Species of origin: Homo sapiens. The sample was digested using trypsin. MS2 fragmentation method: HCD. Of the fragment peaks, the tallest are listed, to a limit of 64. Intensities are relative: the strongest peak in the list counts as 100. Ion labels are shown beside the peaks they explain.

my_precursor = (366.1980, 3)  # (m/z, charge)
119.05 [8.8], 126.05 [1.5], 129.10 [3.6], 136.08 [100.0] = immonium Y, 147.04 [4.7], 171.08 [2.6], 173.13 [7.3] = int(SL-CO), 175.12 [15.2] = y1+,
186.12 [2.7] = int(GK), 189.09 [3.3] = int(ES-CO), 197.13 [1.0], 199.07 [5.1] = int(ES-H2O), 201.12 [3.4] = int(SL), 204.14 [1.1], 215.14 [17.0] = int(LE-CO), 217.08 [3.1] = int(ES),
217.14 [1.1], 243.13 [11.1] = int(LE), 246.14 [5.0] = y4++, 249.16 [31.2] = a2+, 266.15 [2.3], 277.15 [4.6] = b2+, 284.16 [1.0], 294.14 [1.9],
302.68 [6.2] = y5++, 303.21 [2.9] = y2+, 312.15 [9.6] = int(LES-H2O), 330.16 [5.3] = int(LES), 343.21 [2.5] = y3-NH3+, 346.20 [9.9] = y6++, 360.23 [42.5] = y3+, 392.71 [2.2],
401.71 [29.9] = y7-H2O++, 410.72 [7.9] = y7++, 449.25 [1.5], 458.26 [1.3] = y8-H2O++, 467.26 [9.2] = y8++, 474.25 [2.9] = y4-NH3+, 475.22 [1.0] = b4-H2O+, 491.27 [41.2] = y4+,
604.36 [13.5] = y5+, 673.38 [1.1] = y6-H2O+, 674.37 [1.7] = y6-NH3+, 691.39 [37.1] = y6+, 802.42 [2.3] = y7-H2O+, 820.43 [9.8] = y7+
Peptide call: YLESLMGKR (prob. 99%)
Theoretical neutral mass: 1095.5747 Da | Precursor error: -2.3 ppm | Intensity explained: 93% | Backbone bonds with an ion: 8 of 8 | Protein match: VIP peptides (VIP, P01282) | Observed mass: 1095.572 Da